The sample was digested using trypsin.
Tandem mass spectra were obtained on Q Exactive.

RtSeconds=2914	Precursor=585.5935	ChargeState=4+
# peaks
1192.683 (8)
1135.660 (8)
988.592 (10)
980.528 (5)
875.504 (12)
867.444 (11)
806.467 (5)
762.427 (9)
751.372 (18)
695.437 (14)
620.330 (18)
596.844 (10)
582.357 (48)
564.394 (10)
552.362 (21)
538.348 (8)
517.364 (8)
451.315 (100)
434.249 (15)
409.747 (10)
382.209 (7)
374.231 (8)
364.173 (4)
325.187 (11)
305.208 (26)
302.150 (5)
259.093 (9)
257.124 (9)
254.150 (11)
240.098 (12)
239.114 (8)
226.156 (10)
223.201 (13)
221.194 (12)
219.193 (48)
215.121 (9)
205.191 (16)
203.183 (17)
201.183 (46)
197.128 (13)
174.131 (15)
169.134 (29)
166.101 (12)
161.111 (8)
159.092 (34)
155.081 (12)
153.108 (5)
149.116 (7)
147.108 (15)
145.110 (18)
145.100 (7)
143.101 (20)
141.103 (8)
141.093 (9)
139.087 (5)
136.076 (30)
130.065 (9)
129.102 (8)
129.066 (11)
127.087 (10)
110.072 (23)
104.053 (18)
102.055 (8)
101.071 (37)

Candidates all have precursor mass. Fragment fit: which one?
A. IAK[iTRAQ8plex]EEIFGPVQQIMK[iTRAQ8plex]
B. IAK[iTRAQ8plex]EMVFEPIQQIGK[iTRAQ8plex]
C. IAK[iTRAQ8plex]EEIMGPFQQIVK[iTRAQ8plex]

A fits best.

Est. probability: 99%
Ions assigned: imm Q 101.071 | imm E 102.055 | imm M 104.053 | internal GPV 254.150 | internal FGP 302.150 | whole tag 305.208 | internal PVQ 325.187 | internal GPVQ 382.209 | y1 451.315 | y2 582.357 | b8 2+ 596.844 | y3 695.437 | internal AK[iTRAQ8plex]EE 762.427 | y4-NH3 806.467 | b5 875.504 | b6 988.592 | b7 1135.660 | b8 1192.683